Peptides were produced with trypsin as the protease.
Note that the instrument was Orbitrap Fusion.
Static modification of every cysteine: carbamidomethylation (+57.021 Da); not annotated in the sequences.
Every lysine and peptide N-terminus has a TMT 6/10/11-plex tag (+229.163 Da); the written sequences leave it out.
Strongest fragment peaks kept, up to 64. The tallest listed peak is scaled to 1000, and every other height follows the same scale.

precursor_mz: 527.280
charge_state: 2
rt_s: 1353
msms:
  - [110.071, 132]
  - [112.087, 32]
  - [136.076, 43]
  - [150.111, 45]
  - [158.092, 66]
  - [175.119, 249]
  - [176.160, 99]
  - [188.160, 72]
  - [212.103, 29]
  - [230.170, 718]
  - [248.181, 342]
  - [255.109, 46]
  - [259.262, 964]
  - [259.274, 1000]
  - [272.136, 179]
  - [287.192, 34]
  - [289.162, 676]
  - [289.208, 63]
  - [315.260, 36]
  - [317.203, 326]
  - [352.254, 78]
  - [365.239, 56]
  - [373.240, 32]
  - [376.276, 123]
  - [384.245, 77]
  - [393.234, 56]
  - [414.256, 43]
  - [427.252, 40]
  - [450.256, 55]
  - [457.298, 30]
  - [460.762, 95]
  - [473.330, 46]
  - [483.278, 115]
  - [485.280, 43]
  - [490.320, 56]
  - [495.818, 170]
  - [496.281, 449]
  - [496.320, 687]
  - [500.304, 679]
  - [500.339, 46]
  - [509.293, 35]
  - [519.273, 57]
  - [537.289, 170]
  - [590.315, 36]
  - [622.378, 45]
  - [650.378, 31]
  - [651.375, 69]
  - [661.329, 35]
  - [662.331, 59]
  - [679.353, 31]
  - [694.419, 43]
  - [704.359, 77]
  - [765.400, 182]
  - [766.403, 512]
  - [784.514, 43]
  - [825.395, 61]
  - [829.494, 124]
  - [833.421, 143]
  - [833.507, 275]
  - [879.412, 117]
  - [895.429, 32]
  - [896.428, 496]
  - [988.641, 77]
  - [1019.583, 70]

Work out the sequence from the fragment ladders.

Taking the precursor at m/z 527.280 with its charge of 2+, we get a neutral mass of 1052.545 Da.

y ions in order from the C-terminus, measured from water plus a proton (19.018):
y1 175.119: +156.101 = R
y2 289.162: +114.043 = N
y(n) 661.329: +372.167 = possibly W + W
From the end of the y ladder to the whole peptide (MH+): 392.22 = Y with the terminal +229.16

b fragments, read from the N-terminus, starting with one proton (1.007):
b1 393.234: +392.227 = Y with the terminal +229.16
b2 450.256: +57.022 = G
b3 537.289: +87.033 = S
b4 650.378: +113.089 = L/I
b5 765.400: +115.022 = D
Difference between MH+ less water and the last b ion: 270.14 = a mass that would fit N + R

Match = YGSIDNR, mass (calc.) = 1052.545 Da. The mass differences alone cannot distinguish L from I.

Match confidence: 0.99
Matched peaks: [(175.12, "y1"), (289.16, "y2"), (661.33, "y6"), (393.23, "b1"), (450.26, "b2"), (537.29, "b3"), (650.38, "b4"), (765.40, "b5"), (158.09, "y1-NH3"), (272.14, "y2-NH3"), (519.27, "b3-H2O"), (365.24, "a1"), (509.29, "a3"), (622.38, "a4"), (112.09, "immonium R-NH3"), (136.08, "immonium Y"), (230.17, "cleaved tag")]